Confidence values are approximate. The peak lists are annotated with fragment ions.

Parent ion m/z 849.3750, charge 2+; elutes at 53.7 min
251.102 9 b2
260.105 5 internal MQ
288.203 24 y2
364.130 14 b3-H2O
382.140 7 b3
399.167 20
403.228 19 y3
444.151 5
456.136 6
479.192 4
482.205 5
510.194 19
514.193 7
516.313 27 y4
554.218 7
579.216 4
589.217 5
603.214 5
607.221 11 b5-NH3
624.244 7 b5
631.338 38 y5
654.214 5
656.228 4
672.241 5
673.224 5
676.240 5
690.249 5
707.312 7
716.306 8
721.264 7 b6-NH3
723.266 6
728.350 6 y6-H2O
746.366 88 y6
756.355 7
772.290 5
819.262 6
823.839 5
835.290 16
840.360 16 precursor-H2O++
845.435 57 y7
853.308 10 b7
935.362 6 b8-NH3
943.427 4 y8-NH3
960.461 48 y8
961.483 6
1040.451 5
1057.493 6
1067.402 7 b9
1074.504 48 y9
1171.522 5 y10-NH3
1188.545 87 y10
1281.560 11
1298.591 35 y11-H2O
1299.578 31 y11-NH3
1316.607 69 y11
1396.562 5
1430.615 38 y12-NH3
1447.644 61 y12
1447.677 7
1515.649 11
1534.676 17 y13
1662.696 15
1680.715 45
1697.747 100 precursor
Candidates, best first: {"YSMQNNDVDDLDLR": 0.99}
Mods: none
Chemical formula: C69H108N20O28S
Theoretical neutral mass: 1696.7363 Da
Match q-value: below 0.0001
Measured neutral mass: 1696.735 Da
Residues whose order the peaks leave open: L13-R14

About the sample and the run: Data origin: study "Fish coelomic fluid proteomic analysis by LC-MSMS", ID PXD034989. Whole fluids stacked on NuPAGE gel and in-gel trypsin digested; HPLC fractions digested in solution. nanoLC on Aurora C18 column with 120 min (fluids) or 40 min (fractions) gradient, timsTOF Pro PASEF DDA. The protease used was trypsin. Instrument = timsTOF Pro.